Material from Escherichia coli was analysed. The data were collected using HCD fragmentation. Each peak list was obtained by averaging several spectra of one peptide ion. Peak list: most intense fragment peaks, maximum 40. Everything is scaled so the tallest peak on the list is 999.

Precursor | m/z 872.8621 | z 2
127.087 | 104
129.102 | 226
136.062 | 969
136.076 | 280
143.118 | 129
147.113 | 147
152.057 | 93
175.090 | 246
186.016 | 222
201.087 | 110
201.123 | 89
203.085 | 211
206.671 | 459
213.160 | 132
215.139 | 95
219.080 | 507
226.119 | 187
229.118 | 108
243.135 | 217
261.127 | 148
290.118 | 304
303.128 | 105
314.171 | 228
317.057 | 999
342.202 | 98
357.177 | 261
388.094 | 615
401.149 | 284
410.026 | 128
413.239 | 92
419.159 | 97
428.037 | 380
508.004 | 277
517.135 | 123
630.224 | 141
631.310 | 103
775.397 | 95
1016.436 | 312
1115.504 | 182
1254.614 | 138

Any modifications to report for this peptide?
Yes, as follows: phosphorylation on S15.

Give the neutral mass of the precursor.
Result 1743.710 Da; calc: (m/z − 1.00728) × 2.

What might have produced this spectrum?
LDQMEQDGVVLEAMS(+79.97)
Confidence: 99%

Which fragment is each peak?
186.016 -> y1; 317.057 -> y2; 388.094 -> y3; 517.135 -> y4; 630.224 -> y5; 229.118 -> b2; 357.177 -> b3; 1016.436 -> b9; 1115.504 -> b10; 219.080 -> y2-H3PO4; 290.118 -> y3-H3PO4; 419.159 -> y4-H3PO4; 631.310 -> y6-H3PO4; 201.123 -> a2; 175.090 -> int AM-CO; 201.087 -> int EA; 203.085 -> int AM; 213.160 -> int VL; 215.139 -> int LE-CO; 243.135 -> int LE; 314.171 -> int LEA; 342.202 -> int VLE; 413.239 -> int VLEA

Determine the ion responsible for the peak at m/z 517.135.
m/z 517.135 is due to y4, that is, the last 4 residues (EAMS), charge 1+.

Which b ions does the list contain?
b2, b3, b9 and b10.